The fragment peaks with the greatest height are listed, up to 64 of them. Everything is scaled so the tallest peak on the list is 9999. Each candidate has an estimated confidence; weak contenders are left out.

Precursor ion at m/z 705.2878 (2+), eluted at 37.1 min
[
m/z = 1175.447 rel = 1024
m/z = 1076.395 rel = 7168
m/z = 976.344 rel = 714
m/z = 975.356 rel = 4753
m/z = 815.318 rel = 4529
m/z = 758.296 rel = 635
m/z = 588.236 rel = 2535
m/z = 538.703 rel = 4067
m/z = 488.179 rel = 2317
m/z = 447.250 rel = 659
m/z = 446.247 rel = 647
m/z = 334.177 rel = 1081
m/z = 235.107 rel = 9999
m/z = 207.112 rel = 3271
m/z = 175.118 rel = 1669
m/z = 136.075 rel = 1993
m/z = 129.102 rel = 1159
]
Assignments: y1+ at 175.118; y6+ at 758.296; y7+ at 815.318; y8+ at 975.356; y8++ at 488.179; y9+ at 1076.395; y9++ at 538.703; y10++ at 588.236; b2+ at 235.107; b3+ at 334.177; a2+ at 207.112; imm Y at 136.075
Rank 1: YAVTC[+57.0215]GGC[+57.0215]DNHR
Probability: 99%
Other contenders: none found
Modifications: carbamidomethylation on C5 and carbamidomethylation on C8
Elemental formula: C55H84N20O20S2
Explained intensity: 91%
Source protein: Probable nicotinate-nucleotide pyrophosphorylase [carboxylating] (nadC, Q88PR1)
Measured neutral mass: 1408.561 Da

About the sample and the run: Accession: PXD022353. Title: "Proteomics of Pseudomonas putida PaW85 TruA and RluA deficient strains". Derived from Pseudomonas putida KT2440. Protease for the digest: trypsin. Data acquired on LTQ Orbitrap XL.